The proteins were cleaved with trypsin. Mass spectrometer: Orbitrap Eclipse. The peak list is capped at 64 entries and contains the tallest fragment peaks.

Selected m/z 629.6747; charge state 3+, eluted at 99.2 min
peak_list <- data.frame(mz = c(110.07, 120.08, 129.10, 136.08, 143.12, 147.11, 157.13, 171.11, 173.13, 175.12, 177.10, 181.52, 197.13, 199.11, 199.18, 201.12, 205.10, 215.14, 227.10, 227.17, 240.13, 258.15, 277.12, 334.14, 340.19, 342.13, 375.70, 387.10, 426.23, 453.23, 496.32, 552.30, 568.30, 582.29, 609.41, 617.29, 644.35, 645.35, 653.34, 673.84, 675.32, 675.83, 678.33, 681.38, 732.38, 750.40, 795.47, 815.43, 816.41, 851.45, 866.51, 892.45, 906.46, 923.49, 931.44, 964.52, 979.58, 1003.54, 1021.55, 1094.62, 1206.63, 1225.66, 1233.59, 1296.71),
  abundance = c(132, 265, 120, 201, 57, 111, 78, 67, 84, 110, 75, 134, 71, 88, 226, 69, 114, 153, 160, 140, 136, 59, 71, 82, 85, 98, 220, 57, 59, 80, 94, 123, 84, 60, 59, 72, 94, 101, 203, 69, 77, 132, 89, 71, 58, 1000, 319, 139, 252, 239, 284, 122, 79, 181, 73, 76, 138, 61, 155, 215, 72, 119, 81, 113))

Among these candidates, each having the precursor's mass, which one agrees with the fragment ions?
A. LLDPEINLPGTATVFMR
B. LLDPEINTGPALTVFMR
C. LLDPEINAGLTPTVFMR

Best fit: C
Matched b and y ions stand at 8 for A, 8 for B and 15 for C.

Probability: 99%
Marked peaks: 120.08 immonium F; 143.12 internal GL-CO; 171.11 internal GL; 173.13 internal TV-CO; 175.12 y1; 197.13 internal LT-H2O; 199.11 internal TP; 199.18 a2; 201.12 internal TV; 215.14 internal LT; 227.10 internal PE; 227.17 b2; 340.19 internal PEI; 342.13 internal DPE; 375.70 y6(2+); 426.23 y7(2+); 453.23 y3; 552.30 y4; 568.30 b5; 582.29 internal PEINAG; 653.34 y5; 681.38 b6; 732.38 y6-H2O; 750.40 y6; 851.45 y7; 906.46 b9-NH3; 923.49 b9; 964.52 y8; 1003.54 y9-H2O; 1021.55 y9; 1206.63 y11
Looks chimeric with: GSLGFEAMDLAGELHLVK/3 at m/z 629.66, with 147.11 y1; 258.15 b3; 496.32 y4; 795.47 y7; 866.51 y8; 1094.62 y10; 1225.66 y11